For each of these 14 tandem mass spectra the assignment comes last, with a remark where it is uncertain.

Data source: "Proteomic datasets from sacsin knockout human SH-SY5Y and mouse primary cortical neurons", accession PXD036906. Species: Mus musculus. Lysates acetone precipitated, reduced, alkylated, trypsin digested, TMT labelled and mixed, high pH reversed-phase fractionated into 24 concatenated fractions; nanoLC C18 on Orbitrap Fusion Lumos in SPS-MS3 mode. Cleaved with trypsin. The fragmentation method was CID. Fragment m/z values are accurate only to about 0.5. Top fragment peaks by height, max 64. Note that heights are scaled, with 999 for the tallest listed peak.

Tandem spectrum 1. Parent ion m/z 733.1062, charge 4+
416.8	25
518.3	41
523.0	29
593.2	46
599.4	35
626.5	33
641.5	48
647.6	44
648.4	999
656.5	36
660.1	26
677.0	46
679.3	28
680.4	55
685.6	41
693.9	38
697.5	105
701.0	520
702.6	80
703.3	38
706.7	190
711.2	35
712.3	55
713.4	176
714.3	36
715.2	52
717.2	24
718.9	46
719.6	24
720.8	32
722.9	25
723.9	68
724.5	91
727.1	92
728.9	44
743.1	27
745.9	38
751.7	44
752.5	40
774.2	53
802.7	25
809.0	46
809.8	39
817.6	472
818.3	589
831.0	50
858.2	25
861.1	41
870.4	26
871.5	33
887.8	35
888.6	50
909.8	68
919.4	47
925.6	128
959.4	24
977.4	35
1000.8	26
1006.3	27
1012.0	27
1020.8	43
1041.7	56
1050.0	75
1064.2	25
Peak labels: -
Putative peptide: unidentified

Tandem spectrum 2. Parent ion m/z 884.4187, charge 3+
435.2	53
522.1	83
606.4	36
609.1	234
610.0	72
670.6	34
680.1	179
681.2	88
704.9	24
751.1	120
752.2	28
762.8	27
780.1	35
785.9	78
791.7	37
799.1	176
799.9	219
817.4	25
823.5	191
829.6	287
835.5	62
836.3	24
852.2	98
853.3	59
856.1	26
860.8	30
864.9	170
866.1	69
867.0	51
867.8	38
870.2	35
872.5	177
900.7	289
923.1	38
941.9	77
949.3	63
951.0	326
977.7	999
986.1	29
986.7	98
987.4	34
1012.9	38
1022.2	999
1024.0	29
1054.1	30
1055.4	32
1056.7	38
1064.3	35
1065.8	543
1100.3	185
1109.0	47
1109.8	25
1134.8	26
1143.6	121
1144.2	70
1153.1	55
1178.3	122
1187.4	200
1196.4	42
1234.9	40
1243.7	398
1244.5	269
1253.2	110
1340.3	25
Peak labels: 522.1 -> y5 | 609.1 -> y6 | 610.0 -> y6 M+1 | 680.1 -> y7 | 681.2 -> y7 M+1 | 751.1 -> y8 | 752.2 -> y8 M+1 | 799.1 -> b11(2+) | 852.2 -> y9 | 853.3 -> y9 M+1 | 864.9 -> b12(2+) | 900.7 -> b13(2+) | 949.3 -> b6 | 951.0 -> b14(2+) | 986.7 -> b15(2+) | 1012.9 -> b16-H2O(2+) | 1022.2 -> b16(2+) | 1065.8 -> b17(2+) | 1109.0 -> b18(2+) | 1143.6 -> b19-H2O(2+) | 1187.4 -> b20-H2O(2+) or b20-NH3(2+) | 1243.7 -> b21-H2O(2+)
Putative peptide: [TMT6plex]-LC[Carbamidomethyl]YVALDFEQEMATAASSSSLE
Confidence in the match: high
Cleavages seen: 9 of 21
Termini: one end was not made by the enzyme

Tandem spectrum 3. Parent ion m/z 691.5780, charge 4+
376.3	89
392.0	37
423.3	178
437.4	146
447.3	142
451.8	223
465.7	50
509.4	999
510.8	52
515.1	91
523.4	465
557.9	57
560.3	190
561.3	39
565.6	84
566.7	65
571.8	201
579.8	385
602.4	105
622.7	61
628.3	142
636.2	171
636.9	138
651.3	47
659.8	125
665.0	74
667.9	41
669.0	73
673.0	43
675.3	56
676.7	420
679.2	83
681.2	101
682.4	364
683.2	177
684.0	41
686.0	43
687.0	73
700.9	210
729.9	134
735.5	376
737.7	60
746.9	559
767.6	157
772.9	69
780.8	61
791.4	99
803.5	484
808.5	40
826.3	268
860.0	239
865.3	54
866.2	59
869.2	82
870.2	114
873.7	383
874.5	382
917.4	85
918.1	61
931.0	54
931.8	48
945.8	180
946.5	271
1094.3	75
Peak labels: 376.3 -> y1 | 437.4 -> b4(2+) | 447.3 -> y2 | 509.4 -> y7(2+) | 523.4 -> b6(2+) | 560.3 -> y3 | 561.3 -> y3 M+1 | 579.8 -> b7(2+) | 602.4 -> y9(2+) | 679.2 -> b3 | 682.4 -> y10(2+) | 700.9 -> b9(2+) | 735.5 -> b16(3+) | 746.9 -> y11(2+) | 803.5 -> y12(2+) | 860.0 -> y13(2+) | 873.7 -> b4 or b12(2+)
Putative peptide: [TMT6plex]-EC[Carbamidomethyl]C[Carbamidomethyl]H[Carbamidomethyl]GDLLEC[Carbamidomethyl]ADDRADLAK[TMT6plex]
Confidence in the match: moderate

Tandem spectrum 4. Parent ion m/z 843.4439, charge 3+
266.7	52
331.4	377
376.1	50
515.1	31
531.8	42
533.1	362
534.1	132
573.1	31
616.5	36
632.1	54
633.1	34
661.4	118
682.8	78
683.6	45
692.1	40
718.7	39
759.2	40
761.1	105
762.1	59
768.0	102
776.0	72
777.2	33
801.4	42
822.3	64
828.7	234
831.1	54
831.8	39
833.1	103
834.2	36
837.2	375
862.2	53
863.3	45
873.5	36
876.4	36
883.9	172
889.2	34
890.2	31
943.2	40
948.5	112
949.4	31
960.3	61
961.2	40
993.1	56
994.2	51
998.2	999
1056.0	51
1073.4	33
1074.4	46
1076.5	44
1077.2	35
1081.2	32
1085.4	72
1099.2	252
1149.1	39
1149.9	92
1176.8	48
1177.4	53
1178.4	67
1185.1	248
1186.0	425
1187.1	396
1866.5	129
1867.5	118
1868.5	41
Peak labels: 331.4 -> y3(2+) | 376.1 -> y1 | 533.1 -> b3 | 534.1 -> b3 M+1 | 632.1 -> b4 | 661.4 -> y3 | 692.1 -> b11(2+) | 718.7 -> b12-H2O(2+) | 761.1 -> b5 | 762.1 -> b5 M+1 | 768.0 -> y12(2+) | 833.1 -> y13(2+) | 837.2 -> precursor-H2O(3+) | 862.2 -> b6 | 876.4 -> b15(2+) | 883.9 -> y14(2+) | 889.2 -> y5 | 948.5 -> y15(2+) | 960.3 -> y6 | 961.2 -> y6 M+1 | 993.1 -> b7 | 998.2 -> b17(2+) or y16(2+) | 1073.4 -> y7 | 1076.5 -> b18(2+) | 1099.2 -> y18(2+) | 1866.5 -> b16 | 1867.5 -> b16 M+1
Putative peptide: [TMT6plex]-TSDVETMSSQ[Deamidated]SALALDERK[TMT6plex] picked at isotope +1
Confidence in the match: high
Cleavages seen: 13 of 18

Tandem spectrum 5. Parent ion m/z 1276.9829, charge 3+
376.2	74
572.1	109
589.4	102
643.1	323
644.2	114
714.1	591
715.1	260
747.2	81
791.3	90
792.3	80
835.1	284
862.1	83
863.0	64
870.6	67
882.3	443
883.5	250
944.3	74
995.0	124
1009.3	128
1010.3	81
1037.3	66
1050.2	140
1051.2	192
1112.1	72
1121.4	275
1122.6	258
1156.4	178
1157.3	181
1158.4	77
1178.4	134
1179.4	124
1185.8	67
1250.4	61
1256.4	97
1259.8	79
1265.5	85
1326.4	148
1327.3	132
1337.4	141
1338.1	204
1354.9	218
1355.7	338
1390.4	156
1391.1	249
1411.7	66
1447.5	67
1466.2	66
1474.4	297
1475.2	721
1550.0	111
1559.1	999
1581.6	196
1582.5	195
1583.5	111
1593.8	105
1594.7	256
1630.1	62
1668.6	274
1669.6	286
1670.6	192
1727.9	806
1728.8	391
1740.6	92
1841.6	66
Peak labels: 376.2 -> y1 | 572.1 -> b4 | 643.1 -> b5 | 644.2 -> b5 M+1 | 714.1 -> b6 | 715.1 -> b6 M+1 | 747.2 -> y5 | 791.3 -> y12(2+) | 862.1 -> y6 | 882.3 -> b8 | 883.5 -> b8 M+1 | 944.3 -> y15(2+) | 1009.3 -> y7 | 1010.3 -> y7 M+1 | 1050.2 -> b10 | 1121.4 -> b11 | 1156.4 -> y8 | 1178.4 -> b12 | 1179.4 -> b12 M+1 | 1326.4 -> y22(2+) | 1337.4 -> b26(2+) | 1354.9 -> y23(2+) | 1390.4 -> y24(2+) | 1474.4 -> y26(2+) | 1475.2 -> b28-H2O(2+) | 1581.6 -> y12 | 1582.5 -> y12 M+1 | 1593.8 -> y29(2+) | 1668.6 -> y13 | 1669.6 -> y13 M+1 | 1841.6 -> b18
Putative peptide: [TMT6plex]-AEAAAAPAPAAGP[Oxidation]GQMSFTFASPTQVFFDSANVK[TMT6plex]
Confidence in the match: low
Other candidates: [TMT6plex]-AEAAAAPAPAAGPGQM[Oxidation]SFTFASPTQVFFDSANVK[TMT6plex] - low
Localization is not certain.

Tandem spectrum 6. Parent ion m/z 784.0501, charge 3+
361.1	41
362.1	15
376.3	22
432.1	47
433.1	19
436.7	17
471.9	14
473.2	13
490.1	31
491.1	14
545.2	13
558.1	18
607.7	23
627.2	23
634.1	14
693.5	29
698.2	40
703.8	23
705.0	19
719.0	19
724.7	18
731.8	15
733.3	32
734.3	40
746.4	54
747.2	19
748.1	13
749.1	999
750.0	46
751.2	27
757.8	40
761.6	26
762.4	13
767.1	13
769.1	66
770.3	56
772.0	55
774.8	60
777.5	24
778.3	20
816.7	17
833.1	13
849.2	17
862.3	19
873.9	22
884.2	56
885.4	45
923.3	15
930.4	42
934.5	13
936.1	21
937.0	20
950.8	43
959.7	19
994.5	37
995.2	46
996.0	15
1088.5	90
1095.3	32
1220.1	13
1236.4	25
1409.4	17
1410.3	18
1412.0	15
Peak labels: 361.1 -> y2 | 432.1 -> y3 | 627.2 -> b5 | 698.2 -> b6 | 733.3 -> y13(2+) | 770.3 -> b15-H2O(2+) | 884.2 -> b8 | 936.1 -> y8 | 1088.5 -> b20(2+)
Putative peptide: [TMT6plex]-ALAAAAADPESSESGC[Carbamidomethyl]SLAWR picked at isotope +1
Confidence in the match: high
Cleavages seen: 7 of 20

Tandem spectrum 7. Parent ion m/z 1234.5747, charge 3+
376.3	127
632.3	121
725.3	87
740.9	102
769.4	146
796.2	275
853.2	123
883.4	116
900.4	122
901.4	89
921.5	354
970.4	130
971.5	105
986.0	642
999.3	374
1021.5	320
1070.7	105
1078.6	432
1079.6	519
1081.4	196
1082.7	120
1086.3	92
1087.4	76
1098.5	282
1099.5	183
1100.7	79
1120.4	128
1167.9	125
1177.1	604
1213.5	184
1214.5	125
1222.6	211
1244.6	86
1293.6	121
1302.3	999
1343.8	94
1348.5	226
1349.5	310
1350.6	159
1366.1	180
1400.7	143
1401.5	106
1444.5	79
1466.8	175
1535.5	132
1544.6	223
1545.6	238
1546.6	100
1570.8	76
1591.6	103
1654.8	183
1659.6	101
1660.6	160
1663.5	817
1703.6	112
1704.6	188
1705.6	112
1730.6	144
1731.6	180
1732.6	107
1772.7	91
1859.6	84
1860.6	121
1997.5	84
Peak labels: 376.3 -> y1 or b5-H2O(2+) | 632.3 -> b4 | 725.3 -> y4 | 769.4 -> b5 | 796.2 -> b11(2+) | 883.4 -> y6 | 900.4 -> b6 | 901.4 -> b6 M+1 | 921.5 -> b13(2+) | 970.4 -> y7 | 986.0 -> b14(2+) | 999.3 -> y16(2+) | 1021.5 -> b15(2+) | 1078.6 -> b16(2+) | 1081.4 -> y8-NH3 | 1086.3 -> b7 | 1087.4 -> b7 M+1 | 1098.5 -> y8 | 1099.5 -> y8 M+1 | 1120.4 -> b17-H2O(2+) | 1167.9 -> y19-H2O(2+) | 1177.1 -> y19(2+) | 1213.5 -> y9 | 1214.5 -> y9 M+1 | 1244.6 -> b19(2+) | 1293.6 -> b20-NH3(2+) or b20-H2O(2+) | 1302.3 -> b20(2+) | 1348.5 -> b9 | 1366.1 -> b21(2+) | 1466.8 -> y23(2+) | 1535.5 -> y24(2+) | 1544.6 -> y12 | 1545.6 -> y12 M+1 | 1570.8 -> y25(2+) | 1591.6 -> b11 | 1659.6 -> y13 | 1663.5 -> b27(2+) | 1704.6 -> b12 | 1705.6 -> b12 M+1 | 1730.6 -> y14 | 1731.6 -> y14 M+1 | 1859.6 -> y15
Putative peptide: [TMT6plex]-MTVAHMWFDN[Deamidated]QIHEADTTEDQSGTSFDK[TMT6plex] picked at isotope +1
Confidence in the match: low
Other candidates: [TMT6plex]-MTVAHMWFDNQ[Deamidated]IHEADTTEDQSGTSFDK[TMT6plex] picked at isotope +1 - very low

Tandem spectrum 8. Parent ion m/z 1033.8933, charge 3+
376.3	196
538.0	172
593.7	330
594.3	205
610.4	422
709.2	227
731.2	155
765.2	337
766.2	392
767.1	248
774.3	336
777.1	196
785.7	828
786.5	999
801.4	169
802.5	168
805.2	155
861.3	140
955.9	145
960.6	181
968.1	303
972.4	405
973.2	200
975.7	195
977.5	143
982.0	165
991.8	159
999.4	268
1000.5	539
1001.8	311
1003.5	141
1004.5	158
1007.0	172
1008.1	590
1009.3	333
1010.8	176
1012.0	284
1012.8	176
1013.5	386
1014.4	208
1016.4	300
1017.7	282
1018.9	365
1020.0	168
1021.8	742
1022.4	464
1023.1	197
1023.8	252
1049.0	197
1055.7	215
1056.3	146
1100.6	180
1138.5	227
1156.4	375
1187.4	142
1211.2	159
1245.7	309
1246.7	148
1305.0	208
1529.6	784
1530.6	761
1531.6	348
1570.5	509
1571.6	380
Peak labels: 376.3 -> y1 | 610.4 -> y3 | 709.2 -> y4 | 731.2 -> b4 | 765.2 -> b12(2+) | 766.2 -> y5 | 767.1 -> y5 M+1 | 785.7 -> y13(2+) | 968.1 -> y7 | 972.4 -> b16(2+) | 1023.1 -> b17(2+) | 1056.3 -> b8-NH3 | 1138.5 -> y9-H2O | 1156.4 -> y9 | 1245.7 -> b22(2+) | 1529.6 -> b12 | 1530.6 -> b12 M+1 | 1570.5 -> y13 | 1571.6 -> y13 M+1
Putative peptide: [TMT6plex]-QFLLAAEAIDDIPFGITSN[Deamidated]SGVFSK[TMT6plex]
Confidence in the match: high
Cleavages seen: 9 of 24

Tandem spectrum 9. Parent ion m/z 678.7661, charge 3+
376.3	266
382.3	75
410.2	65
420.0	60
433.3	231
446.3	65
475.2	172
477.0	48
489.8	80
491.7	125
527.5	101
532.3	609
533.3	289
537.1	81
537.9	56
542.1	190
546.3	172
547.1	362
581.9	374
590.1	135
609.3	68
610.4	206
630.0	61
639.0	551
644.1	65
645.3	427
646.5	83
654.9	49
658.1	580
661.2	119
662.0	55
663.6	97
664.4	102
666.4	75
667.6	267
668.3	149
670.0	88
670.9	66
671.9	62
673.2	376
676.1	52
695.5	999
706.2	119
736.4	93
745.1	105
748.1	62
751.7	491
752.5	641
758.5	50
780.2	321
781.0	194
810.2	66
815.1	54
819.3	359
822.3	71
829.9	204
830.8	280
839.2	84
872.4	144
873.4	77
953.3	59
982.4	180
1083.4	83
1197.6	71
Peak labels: 376.3 -> y1 | 382.3 -> b4(2+) | 446.3 -> b5(2+) | 475.2 -> y2 | 489.8 -> b6(2+) | 532.3 -> y3 | 533.3 -> y3 M+1 | 546.3 -> b7(2+) | 581.9 -> b8(2+) | 610.4 -> b9(2+) | 639.0 -> b10(2+) | 645.3 -> y4 | 646.5 -> y4 M+1 | 695.5 -> b11(2+) | 751.7 -> b12(2+) | 758.5 -> y5 | 780.2 -> b13(2+) | 829.9 -> b14(2+) | 872.4 -> y7
Putative peptide: [TMT6plex]-LLIH[Carbamidomethyl]QSLAGGIIGVK[TMT6plex]
Confidence in the match: moderate

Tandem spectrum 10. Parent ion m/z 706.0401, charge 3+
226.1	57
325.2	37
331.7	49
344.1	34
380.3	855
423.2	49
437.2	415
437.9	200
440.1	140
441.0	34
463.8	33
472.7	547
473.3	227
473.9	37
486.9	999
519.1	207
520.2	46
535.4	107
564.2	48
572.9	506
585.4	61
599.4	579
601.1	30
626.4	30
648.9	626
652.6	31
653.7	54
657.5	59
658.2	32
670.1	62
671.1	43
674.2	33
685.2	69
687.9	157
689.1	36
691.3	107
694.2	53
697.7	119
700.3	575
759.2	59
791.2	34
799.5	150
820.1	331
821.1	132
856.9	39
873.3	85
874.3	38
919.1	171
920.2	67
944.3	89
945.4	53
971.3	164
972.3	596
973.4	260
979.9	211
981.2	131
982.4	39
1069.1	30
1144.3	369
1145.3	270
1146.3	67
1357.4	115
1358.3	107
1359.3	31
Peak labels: 380.3 -> b3(2+) | 437.2 -> b4(2+) | 486.9 -> b5(2+) | 519.1 -> y4 | 520.2 -> y4 M+1 | 535.4 -> b6(2+) | 572.9 -> y10(2+) | 599.4 -> b7(2+) | 648.9 -> b8(2+) | 670.1 -> y12-H2O(2+) | 697.7 -> b9-NH3(2+) or b9-H2O(2+) | 759.2 -> b3 | 799.5 -> b11(2+) | 820.1 -> y7 | 821.1 -> y7 M+1 | 873.3 -> b4 | 874.3 -> b4 M+1 | 919.1 -> y8 | 920.2 -> y8 M+1 | 944.3 -> a5 | 971.3 -> b14(2+) | 972.3 -> b5 | 973.4 -> b5 M+1 | 1144.3 -> y10 | 1145.3 -> y10 M+1 | 1357.4 -> y12 | 1358.3 -> y12 M+1
Putative peptide: [TMT6plex]-K[TMT6plex]GDNVPQVN[Deamidated]GENTER
Confidence in the match: high
Cleavages seen: 8 of 14

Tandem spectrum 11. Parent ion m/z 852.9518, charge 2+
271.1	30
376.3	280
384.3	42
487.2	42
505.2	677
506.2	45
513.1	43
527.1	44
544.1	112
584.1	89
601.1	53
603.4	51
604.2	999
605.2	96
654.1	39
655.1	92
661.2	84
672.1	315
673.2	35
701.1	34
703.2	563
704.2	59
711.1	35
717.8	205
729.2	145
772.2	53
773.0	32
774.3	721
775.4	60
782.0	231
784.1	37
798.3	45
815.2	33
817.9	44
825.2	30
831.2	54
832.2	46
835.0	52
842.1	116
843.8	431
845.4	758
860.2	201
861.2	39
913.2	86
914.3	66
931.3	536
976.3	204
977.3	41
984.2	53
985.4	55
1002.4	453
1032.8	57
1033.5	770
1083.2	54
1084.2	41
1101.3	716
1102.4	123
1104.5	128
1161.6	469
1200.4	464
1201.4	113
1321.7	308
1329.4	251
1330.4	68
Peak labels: 271.1 -> b3 | 376.3 -> y1 | 384.3 -> b4 | 487.2 -> y2-H2O | 505.2 -> y2 | 506.2 -> y2 M+1 | 527.1 -> b5-NH3 | 544.1 -> b5 | 584.1 -> b6-NH3 | 601.1 -> b6 | 604.2 -> y3 | 605.2 -> y3 M+1 | 654.1 -> b7-H2O | 655.1 -> b7-NH3 | 661.2 -> y11(2+) | 672.1 -> b7 | 673.2 -> b7 M+1 | 701.1 -> a8 | 703.2 -> y4 | 704.2 -> y4 M+1 | 711.1 -> b8-H2O | 717.8 -> y12(2+) | 729.2 -> b8 | 774.3 -> y5 | 775.4 -> y5 M+1 | 782.0 -> y13(2+) | 842.1 -> b9-H2O | 843.8 -> precursor-H2O(2+) | 845.4 -> y6 | 860.2 -> b9 | 861.2 -> b9 M+1 | 913.2 -> b10-H2O | 931.3 -> b10 | 976.3 -> y7 | 977.3 -> y7 M+1 | 984.2 -> b11-H2O | 985.4 -> b11-NH3 | 1002.4 -> b11 | 1033.5 -> y8 | 1083.2 -> b12-H2O | 1101.3 -> b12 | 1102.4 -> b12 M+1 | 1104.5 -> y9 | 1161.6 -> y10 | 1200.4 -> b13 | 1201.4 -> b13 M+1 | 1321.7 -> y11 | 1329.4 -> b14 | 1330.4 -> b14 M+1
Putative peptide: AAQLC[Carbamidomethyl]GAGMAAVVEK[TMT6plex]
Confidence in the match: very high
Cleavages seen: 13 of 14

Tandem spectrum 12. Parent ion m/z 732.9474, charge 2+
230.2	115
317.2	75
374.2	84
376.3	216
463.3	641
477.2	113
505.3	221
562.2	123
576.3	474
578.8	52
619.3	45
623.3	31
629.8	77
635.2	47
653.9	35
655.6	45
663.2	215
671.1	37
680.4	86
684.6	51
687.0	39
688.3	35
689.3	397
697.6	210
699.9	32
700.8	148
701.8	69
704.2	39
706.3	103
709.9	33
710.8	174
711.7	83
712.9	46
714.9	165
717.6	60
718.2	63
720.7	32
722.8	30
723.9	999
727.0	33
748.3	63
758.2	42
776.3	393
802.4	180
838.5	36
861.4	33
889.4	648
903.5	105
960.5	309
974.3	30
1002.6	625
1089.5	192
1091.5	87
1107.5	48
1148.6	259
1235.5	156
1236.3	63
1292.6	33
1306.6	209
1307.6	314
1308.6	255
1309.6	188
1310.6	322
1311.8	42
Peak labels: 317.2 -> b1 | 374.2 -> b2 | 376.3 -> y1 | 463.3 -> y2 | 477.2 -> a3 | 505.3 -> b3 | 562.2 -> b4 | 576.3 -> y3 | 635.2 -> a5 | 663.2 -> b5 | 689.3 -> y4 | 723.9 -> precursor-H2O(2+) | 748.3 -> a6 | 776.3 -> b6 | 802.4 -> y5 | 861.4 -> a7 | 889.4 -> b7 | 903.5 -> y6 | 960.5 -> y7 | 1002.6 -> b8 | 1089.5 -> b9 | 1091.5 -> y8 | 1148.6 -> y9
Putative peptide: [TMT6plex]-SGMGTLLISK[TMT6plex]
Confidence in the match: very high
Cleavages seen: 9 of 9
Termini: one end was not made by the enzyme

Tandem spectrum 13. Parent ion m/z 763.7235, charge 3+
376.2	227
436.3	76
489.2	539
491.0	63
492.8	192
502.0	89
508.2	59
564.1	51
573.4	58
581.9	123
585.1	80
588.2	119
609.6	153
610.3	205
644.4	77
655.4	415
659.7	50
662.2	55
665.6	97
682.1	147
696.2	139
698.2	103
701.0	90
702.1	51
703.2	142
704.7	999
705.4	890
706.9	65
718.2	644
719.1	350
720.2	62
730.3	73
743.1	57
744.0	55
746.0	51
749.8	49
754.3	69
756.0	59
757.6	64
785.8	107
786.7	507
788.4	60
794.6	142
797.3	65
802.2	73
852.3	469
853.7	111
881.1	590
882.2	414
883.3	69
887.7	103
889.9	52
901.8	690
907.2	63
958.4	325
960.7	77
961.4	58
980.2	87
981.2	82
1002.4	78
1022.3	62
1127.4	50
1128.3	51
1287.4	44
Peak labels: 376.2 -> y3-NH3 | 492.8 -> b10-H2O(2+) | 502.0 -> b10(2+) or b4 | 508.2 -> y4 | 573.4 -> b5 | 581.9 -> b11(2+) | 644.4 -> y10(2+) | 655.4 -> b12(2+) | 696.2 -> b13-H2O(2+) | 701.0 -> y11(2+) | 704.7 -> b13(2+) | 718.2 -> y6 | 719.1 -> y6 M+1 | 786.7 -> b14(2+) | 881.1 -> y7 | 882.2 -> y7 M+1 | 958.4 -> y18(2+) | 1002.4 -> b10 | 1287.4 -> y10
Putative peptide: [TMT6plex]-SGGAAGATSLC[Carbamidomethyl]FVYPLDFAR
Confidence in the match: very high
Cleavages seen: 9 of 19
Termini: one end was not made by the enzyme

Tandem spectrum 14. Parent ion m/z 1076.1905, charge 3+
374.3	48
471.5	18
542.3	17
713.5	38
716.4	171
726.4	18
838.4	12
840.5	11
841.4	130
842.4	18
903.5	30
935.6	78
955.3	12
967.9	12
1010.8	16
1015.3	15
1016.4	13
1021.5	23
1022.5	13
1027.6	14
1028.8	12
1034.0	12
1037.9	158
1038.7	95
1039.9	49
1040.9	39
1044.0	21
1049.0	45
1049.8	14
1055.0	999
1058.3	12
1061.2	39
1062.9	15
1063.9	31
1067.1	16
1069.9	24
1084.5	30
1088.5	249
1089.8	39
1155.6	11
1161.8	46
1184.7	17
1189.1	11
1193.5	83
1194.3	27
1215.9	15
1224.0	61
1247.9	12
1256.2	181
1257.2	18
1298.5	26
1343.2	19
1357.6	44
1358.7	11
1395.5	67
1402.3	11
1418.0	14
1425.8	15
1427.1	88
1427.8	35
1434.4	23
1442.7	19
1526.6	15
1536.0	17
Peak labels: 374.3 -> y4 | 713.5 -> b12(2+) | 716.4 -> y8 | 841.4 -> b6 | 842.4 -> b6 M+1 | 935.6 -> b16(2+) | 1061.2 -> b19-H2O(2+) | 1069.9 -> b19(2+) | 1084.5 -> b8 | 1088.5 -> y12 | 1193.5 -> y25(2+) | 1256.2 -> b23(2+) | 1298.5 -> y27-H2O(2+) | 1357.6 -> y15 | 1358.7 -> y15 M+1 | 1427.1 -> b27(2+)
Putative peptide: [TMT6plex]-LQAALDNEAGGRPAM[Oxidation]EPGN[Deamidated]GSLDLGGDAAGR
Confidence in the match: high
Cleavages seen: 7 of 30